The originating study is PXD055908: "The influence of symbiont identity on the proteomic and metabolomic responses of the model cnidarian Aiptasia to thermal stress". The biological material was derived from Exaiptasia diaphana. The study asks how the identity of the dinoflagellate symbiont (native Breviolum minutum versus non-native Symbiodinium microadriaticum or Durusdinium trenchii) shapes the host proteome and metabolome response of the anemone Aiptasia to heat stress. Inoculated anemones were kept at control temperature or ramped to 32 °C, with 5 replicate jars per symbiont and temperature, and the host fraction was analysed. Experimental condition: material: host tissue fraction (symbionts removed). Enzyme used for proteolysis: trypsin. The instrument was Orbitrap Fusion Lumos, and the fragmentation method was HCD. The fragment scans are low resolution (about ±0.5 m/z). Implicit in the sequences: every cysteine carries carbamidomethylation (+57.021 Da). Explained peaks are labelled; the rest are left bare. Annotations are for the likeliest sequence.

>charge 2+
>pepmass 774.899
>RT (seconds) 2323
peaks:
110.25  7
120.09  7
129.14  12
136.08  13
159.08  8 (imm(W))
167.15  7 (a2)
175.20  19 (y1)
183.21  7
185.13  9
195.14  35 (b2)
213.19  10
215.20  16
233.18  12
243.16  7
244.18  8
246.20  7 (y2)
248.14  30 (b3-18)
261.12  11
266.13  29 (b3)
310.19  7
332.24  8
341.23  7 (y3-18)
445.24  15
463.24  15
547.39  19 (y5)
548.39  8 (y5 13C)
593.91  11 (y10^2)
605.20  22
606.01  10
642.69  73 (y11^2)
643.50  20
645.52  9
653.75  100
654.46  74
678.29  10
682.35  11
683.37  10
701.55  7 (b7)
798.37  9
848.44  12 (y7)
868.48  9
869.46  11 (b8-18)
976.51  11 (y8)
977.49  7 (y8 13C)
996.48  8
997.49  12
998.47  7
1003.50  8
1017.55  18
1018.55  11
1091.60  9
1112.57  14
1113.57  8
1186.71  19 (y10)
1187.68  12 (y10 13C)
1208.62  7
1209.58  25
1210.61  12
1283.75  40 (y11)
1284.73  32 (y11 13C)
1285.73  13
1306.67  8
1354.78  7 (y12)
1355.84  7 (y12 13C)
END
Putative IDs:
1. HGAPPLQWDSTLAR | 0.99
Mods: none
Theoretical neutral mass: 1547.7845 Da
Matched intensity: 41%
Bond coverage: 8 of 13
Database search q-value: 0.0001
Residues the ladder does not order: H1-G2, P5-L6, W8-D9, S10-L12